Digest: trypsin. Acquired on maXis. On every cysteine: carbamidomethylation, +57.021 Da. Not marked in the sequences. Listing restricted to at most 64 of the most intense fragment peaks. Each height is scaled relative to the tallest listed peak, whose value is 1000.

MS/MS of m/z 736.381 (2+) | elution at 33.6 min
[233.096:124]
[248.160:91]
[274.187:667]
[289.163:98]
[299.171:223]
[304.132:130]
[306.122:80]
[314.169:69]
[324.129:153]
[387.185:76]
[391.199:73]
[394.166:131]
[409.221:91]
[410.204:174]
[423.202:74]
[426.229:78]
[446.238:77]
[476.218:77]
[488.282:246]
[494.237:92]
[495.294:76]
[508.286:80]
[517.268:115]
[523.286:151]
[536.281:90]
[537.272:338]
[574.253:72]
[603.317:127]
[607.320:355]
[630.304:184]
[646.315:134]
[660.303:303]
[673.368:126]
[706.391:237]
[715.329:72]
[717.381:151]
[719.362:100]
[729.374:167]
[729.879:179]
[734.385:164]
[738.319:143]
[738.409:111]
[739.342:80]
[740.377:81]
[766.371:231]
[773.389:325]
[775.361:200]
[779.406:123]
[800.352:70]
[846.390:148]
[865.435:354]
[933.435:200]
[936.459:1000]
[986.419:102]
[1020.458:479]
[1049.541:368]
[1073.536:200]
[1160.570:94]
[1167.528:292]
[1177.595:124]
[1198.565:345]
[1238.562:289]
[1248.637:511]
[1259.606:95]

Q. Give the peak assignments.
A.
274.187	y(2)
314.169	internal VDV
324.129	internal GEH
426.229	b(8)-H2O++
488.282	y(4)
508.286	a(5)
536.281	b(5)
537.272	y(9)++
607.320	b(6)
630.304	y(11)++
706.391	b(7)
766.371	y(6)
865.435	y(7)
1073.536	y(9)
1198.565	b(11)
1259.606	y(11)

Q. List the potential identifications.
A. LVGEHAVYDVDVR (secure)

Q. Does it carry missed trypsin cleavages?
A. Zero.